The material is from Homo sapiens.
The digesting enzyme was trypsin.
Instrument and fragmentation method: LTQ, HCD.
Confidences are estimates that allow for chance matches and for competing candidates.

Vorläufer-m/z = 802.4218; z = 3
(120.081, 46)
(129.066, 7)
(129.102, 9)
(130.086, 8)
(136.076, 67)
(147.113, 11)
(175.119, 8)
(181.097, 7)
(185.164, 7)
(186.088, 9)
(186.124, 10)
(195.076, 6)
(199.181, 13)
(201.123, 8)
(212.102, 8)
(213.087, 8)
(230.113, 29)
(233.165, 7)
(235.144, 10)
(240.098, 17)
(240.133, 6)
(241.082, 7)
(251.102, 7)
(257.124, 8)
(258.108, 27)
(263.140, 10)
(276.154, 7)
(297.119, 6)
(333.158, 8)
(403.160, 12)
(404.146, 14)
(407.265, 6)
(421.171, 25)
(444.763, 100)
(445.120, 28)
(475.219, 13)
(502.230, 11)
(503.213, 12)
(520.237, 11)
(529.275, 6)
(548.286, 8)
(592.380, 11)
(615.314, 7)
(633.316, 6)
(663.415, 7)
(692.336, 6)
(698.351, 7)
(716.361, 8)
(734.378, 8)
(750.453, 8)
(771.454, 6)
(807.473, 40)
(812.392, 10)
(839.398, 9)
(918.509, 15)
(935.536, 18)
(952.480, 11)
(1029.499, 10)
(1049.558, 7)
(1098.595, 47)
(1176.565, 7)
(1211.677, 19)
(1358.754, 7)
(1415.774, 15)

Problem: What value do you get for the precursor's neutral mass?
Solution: The calculation (m/z − 1.00728) × 3 returns 2404.244 Da.

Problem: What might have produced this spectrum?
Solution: QEYVLTQQGFIYQGSAK[Carbamidomethyl]FIK
ID confidence: 0.90

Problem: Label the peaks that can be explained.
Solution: 120.081: immonium F | 129.102: y1-H2O | 130.086: y1-NH3 | 136.076: immonium Y | 147.113: y1 | 186.088: QG internal | 230.113: a2 | 235.144: YV-CO internal | 240.098: b2-H2O | 241.082: b2-NH3 | 257.124: QQ internal | 258.108: b2 | 263.140: YV internal | 333.158: QGF internal | 403.160: b3-H2O | 404.146: b3-NH3 | 407.265: y3 | 421.171: b3 | 502.230: b4-H2O | 503.213: b4-NH3 | 520.237: b4 | 592.380: y4 | 615.314: b5-H2O | 633.316: b5 | 663.415: y5 | 716.361: b6-H2O | 734.378: b6 | 750.453: y6 | 807.473: y7 | 918.509: y8-NH3 | 935.536: y8 | 1029.499: b9-H2O | 1098.595: y9 | 1176.565: b10-H2O | 1211.677: y10 | 1358.754: y11 | 1415.774: y12

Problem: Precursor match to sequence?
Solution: With a calculated m/z of 802.4215, the error comes to +0.4 ppm.

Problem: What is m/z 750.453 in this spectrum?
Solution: The signal at m/z 750.453 is annotated y6: the last 6 residues (SAKFIK), charge 1+.